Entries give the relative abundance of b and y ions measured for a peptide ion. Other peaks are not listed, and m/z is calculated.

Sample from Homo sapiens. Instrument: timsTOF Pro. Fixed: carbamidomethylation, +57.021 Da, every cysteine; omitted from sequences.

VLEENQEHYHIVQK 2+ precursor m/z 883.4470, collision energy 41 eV
275.171 100 y2
342.202 40 b3
374.240 78 y3
487.324 81 y4
585.288 71 b5
624.383 77 y5
713.346 43 b6
787.446 71 y6
842.389 69 b7
924.505 47 y7
979.448 21 b8
1053.548 60 y8
1142.511 51 b9
1181.606 57 y9
1279.570 62 b10
1295.649 26 y10
1392.654 35 b11
1491.723 13 b12

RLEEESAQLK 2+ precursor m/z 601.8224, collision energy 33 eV
260.197 44 y2
270.192 27 b2
399.235 59 b3
459.293 20 y4
528.278 27 b4
546.325 24 y5
657.320 48 b5
744.352 56 b6
804.410 12 y7
815.389 68 b7
943.448 100 b8
1046.536 11 y9
1056.532 42 b9

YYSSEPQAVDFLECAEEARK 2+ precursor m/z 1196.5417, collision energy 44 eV
630.241 23 b5
863.404 23 y7
992.447 49 y8
1105.531 23 y9
1140.484 79 b10
1252.599 100 y10
1367.626 21 y11

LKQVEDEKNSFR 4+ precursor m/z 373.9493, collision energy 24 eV
322.187 12 y2
370.245 67 b3
409.219 65 y3
448.217 87 y7^2+
523.262 100 y4
651.357 48 y5
895.427 70 y7
1123.538 72 y9

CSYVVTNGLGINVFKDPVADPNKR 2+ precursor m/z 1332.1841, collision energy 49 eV
411.133 46 b3
510.202 18 b4
514.310 100 y4
629.337 77 y5
896.495 18 y8
1164.572 21 b11

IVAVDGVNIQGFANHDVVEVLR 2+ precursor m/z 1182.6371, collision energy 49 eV
288.203 60 y2
654.382 62 b7
714.451 100 y6
966.537 27 y8
1151.617 22 y10
1284.695 11 b13
1298.685 23 y11

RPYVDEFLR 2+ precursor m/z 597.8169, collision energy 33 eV
288.203 62 y2
417.224 69 b3
435.271 38 y3
516.293 14 b4
564.314 79 y4
631.320 100 b5
679.341 33 y5
760.362 51 b6
778.409 56 y6
907.431 89 b7
941.473 32 y7
1020.515 38 b8
1038.526 15 y8

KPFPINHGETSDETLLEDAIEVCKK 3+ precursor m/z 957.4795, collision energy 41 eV
226.155 22 b2
373.223 10 b3
424.239 88 y7^2+
435.238 71 y3
481.752 10 y8^2+
510.767 10 b9^2+
534.307 22 y4
546.274 84 y9^2+
561.291 78 b10^2+
602.816 57 y10^2+
659.358 89 y11^2+
662.320 23 b12^2+
663.349 66 y5
726.841 100 b13^2+
776.433 10 y6
777.365 28 b14^2+
833.907 40 b15^2+
834.462 31 b7
847.471 21 y7
890.449 39 b16^2+
954.971 100 b17^2+
962.498 20 y8
1012.484 62 b18^2+
1048.003 72 b19^2+
1087.518 10 y19^2+
1091.540 67 y9
1104.545 62 b20^2+
1144.539 10 y20^2+
1169.066 41 b21^2+
1204.624 37 y10
1218.600 35 b22^2+
1249.608 10 y22^2+
1323.142 23 y23^2+

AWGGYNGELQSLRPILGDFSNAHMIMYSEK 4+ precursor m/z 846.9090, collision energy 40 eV
258.124 61 b2
315.145 84 b3
363.187 22 y3
519.741 100 y8^2+
526.251 50 y4
535.230 71 b5
655.797 56 y11^2+
657.291 34 y5
706.294 13 b7
716.852 67 b13^2+
729.331 50 y12^2+
770.375 39 y6
871.897 26 y15^2+
948.421 31 b9
976.966 46 y17^2+
1038.475 23 y8
1055.016 50 y18^2+
1109.512 12 y9
1138.558 37 b21^2+
1155.074 57 y20^2+
1219.104 28 y21^2+
1242.606 13 b23^2+
1368.678 17 y24^2+
1425.699 11 y25^2+

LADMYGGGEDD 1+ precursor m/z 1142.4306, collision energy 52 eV
249.072 46 y2
300.155 71 b3
431.196 87 b4
435.136 19 y4
492.157 44 y5
549.179 100 y6
594.259 51 b5
651.281 31 b6
708.302 43 b7
712.242 85 y7
765.324 20 b8
843.283 29 y8
894.366 12 b9
958.309 33 y9
1009.393 71 b10